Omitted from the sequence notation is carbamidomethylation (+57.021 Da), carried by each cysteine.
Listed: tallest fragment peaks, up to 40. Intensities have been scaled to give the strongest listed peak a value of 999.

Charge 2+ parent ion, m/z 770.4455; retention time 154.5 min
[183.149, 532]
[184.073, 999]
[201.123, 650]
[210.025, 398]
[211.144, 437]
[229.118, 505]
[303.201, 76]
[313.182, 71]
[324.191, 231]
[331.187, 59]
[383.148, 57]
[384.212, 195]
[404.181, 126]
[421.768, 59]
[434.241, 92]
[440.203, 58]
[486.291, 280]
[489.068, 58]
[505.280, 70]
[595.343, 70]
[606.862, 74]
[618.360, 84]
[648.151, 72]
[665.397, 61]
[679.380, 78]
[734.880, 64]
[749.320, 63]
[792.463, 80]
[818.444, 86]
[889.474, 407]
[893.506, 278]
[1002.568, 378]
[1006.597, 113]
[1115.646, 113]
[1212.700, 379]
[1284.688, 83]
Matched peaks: 303.20: y3 +GVK | 434.24: y4 +M | 505.28: y5 +A | 618.36: y6 +L | 818.44: y8 +EA | 889.47: y9 +A | 1002.57: y10 +I | 1115.65: y11 +L | 1212.70: y12 +P | 606.86: y12++ | 229.12: b2 +DL | 201.12: a2 | 595.34: internal-PLIAEA
Likeliest peptide: DLVPLIAEALAMGVK - high, 99%
Molecular formula: C70H122N16O20S
Theoretical neutral mass: 1538.8742 Da
Error: +1.5 ppm
Explained intensity: 40%
Backbone bonds with an ion: 10 of 14
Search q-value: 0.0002
Cleavage: one end was not made by the enzyme
Residues the ladder does not order: D1-L2, E8-A9, G13-K15

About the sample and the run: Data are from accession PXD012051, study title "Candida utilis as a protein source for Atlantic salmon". Species: Salmo salar. The digesting enzyme was trypsin. Measurements were performed with Q Exactive as the instrument.